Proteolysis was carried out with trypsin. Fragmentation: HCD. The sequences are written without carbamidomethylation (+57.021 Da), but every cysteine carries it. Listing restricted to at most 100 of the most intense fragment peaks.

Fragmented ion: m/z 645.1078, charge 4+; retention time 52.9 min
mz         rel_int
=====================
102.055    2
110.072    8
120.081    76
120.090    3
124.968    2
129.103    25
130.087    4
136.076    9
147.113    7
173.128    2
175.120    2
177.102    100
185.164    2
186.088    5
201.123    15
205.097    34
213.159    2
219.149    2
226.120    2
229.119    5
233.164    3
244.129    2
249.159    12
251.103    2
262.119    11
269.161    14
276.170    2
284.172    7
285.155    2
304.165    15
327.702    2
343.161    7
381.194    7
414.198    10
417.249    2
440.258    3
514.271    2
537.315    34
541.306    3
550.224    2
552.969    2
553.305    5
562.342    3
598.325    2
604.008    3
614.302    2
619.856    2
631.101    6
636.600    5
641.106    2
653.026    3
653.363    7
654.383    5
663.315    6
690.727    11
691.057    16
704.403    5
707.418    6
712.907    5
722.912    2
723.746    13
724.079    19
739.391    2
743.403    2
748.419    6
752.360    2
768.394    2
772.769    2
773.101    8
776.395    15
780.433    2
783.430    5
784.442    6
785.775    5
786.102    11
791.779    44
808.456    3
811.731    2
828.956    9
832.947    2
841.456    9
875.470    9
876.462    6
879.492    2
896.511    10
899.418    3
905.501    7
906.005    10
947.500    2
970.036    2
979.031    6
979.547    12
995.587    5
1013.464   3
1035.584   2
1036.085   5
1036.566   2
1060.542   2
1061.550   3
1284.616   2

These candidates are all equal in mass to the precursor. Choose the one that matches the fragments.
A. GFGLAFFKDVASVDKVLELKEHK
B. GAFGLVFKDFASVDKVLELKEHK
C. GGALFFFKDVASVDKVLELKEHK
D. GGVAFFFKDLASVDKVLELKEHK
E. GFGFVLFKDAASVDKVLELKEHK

E, that is, GFGFVLFKDAASVDKVLELKEHK. Match counts for b and y ions: 17 for A, 14 for B, 14 for C, 14 for D and 25 for E.

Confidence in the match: near certain, 99%
Assigned peaks:
immonium E 102.055
immonium H 110.072
immonium F 120.081
y1-H2O 129.103
y1-NH3 130.087
y1 147.113
a2 177.102
internal VL-CO 185.164
b2 205.097
internal VL 213.159
internal KD 244.129
b3 262.119
internal FK 276.170
y2 284.172
internal GFV 304.165
y5^2 327.702
internal GFVL 417.249
y7-NH3^2 440.258
y4 541.306
y9^2 562.342
y16^3 604.008
y10^2 619.856
y17^3 653.026
y5 654.383
y18^3 690.727
y18^3+i 691.057
y12-NH3^2 704.403
y12^2 712.907
y19^3 723.746
y19^3+i 724.079
y13^2 748.419
b7 768.394
y20^3 772.769
y6 783.430
y21^3 791.779
b16-NH3^2 832.947
b16^2 841.456
b8-NH3 879.492
b8 896.511
y16^2 905.501
y16^2+i 906.005
y17-H2O^2 970.036
y17^2 979.031
y8 995.587
y18^2 1035.584
y18^2+i 1036.085